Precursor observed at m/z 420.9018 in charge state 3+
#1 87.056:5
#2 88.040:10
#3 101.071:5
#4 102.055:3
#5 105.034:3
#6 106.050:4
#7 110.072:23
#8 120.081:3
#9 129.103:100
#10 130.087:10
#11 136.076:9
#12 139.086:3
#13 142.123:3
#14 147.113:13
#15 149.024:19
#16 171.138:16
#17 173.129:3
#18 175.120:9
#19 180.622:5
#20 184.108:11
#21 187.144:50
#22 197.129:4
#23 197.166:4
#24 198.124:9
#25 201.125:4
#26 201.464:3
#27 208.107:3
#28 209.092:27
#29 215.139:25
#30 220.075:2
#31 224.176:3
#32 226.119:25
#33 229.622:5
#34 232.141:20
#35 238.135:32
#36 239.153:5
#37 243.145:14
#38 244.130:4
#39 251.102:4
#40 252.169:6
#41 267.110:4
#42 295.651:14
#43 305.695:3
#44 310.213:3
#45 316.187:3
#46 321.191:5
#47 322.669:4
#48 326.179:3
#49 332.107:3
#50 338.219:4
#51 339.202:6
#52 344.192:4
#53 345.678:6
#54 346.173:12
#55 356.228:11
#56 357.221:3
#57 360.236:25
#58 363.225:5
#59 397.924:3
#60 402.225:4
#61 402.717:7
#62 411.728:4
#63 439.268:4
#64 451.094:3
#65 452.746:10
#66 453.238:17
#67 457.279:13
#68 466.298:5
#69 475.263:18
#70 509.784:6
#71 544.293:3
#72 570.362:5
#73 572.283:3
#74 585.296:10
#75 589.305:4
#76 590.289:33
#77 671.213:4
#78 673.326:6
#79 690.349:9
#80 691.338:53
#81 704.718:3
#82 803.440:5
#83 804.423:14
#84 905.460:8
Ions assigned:
- 691.338: y6
- 187.144: internal IT-CO
- 590.289: y5
- 238.135: y4++
- 360.236: y3
- 215.139: internal IT
- 226.119: b2-NH3
- 232.141: y2
- 475.263: y4
- 453.238: y8++
- 804.423: y7
- 295.651: y5++
- 243.145: b2
- 457.279: b4
- 346.173: y6++
- 356.228: b3
- 88.040: imm(D)
- 175.120: y1
- 402.717: y7++
- 509.784: y9++
- 673.326: y6-H2O
- 339.202: b3-NH3
- 180.622: y3++
- 87.056: a1
- 570.362: b5
- 229.622: y4-NH3++
- 197.129: internal IT-H2O
- 338.219: b3-H2O
- 439.268: b4-H2O
- 244.130: internal DK
- 332.107: internal TN[Deamidated]D
- 316.187: internal TIT
- 572.283: y5-H2O
Assignment: NKITITN[Deamidated]DKGR
How sure: near certain
Chemical formula: C52H93N17O19
Error: +0.2 ppm
Cleavages seen: 9 of 10
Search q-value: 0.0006
Residues whose order the peaks leave open: N1-K2

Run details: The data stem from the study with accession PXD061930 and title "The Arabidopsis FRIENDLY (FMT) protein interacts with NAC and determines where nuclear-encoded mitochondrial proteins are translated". The biological source of the sample is Arabidopsis thaliana. The peptides come from proteins digested with trypsin. The mass spectrometer was Q Exactive Plus.